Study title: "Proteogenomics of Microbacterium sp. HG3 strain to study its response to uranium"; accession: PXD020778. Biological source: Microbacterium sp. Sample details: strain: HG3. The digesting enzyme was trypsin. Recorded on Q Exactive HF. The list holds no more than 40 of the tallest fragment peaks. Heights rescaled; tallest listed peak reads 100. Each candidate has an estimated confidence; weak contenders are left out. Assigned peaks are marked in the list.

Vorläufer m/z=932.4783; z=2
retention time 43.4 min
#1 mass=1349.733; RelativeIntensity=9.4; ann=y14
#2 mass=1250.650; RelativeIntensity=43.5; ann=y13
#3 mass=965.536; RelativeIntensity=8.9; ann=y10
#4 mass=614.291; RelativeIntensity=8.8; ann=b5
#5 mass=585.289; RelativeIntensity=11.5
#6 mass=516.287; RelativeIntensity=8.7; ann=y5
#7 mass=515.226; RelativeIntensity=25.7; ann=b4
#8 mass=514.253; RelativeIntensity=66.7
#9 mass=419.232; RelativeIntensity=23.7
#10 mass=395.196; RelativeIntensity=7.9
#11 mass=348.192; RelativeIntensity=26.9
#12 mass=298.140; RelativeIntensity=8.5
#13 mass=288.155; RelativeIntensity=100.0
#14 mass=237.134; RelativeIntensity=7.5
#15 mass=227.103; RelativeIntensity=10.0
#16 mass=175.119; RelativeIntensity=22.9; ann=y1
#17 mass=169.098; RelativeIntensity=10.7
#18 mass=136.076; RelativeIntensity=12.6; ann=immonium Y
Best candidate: DYVHVGDIAAAHVAAAQR (90%)
Theoretical neutral mass: 1862.9387 Da | Precursor error: +1.8 ppm | Share of listed intensity explained: 34% | Cleavages seen: 5 of 17